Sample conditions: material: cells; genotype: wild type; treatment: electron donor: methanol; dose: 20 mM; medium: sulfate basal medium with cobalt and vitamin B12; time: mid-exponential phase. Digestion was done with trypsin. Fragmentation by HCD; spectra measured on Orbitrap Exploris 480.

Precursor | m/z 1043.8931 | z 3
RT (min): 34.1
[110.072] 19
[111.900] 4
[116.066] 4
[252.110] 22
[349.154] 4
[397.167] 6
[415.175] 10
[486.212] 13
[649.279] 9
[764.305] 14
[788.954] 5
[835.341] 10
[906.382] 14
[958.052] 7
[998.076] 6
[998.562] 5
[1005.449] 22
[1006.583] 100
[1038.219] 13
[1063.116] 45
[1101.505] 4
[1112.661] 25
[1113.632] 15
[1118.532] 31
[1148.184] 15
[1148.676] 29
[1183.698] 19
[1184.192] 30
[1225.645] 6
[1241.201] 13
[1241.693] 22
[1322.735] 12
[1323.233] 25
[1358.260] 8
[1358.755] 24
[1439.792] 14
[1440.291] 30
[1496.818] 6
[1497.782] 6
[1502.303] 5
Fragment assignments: 788.954 [y15^2], 958.052 [y18^2], 1006.583 [y19^2], 1063.116 [y20^2], 1112.661 [y21^2], 1148.184 [y22^2], 1183.698 [y23^2], 1241.201 [y24^2], 1322.735 [y25^2], 1358.260 [y26^2], 1439.792 [y27^2], 1496.818 [y28^2], 252.110 [b2], 415.175 [b3], 486.212 [b4], 649.279 [b5], 764.305 [b6], 835.341 [b7], 906.382 [b8], 1005.449 [b9], 1118.532 [b10], 998.076 [y19-NH3^2], 397.167 [b3-H2O], 1101.505 [b10-NH3], 1038.219 [prec-NH3^3], 349.154 [internal-NYA], 110.072 [Imm-H], 1148.676 [y22^2 isotope], 1184.192 [y23^2 isotope], 1241.693 [y24^2 isotope], 1323.233 [y25^2 isotope], 1358.755 [y26^2 isotope], 1440.291 [y27^2 isotope]
Matches:
* HNYAYDAAVLPPQLPALAVRPETPEALGR: 90%
Modified residues: none; Precursor mass error: +5.3 ppm; Share of listed intensity explained: 93%; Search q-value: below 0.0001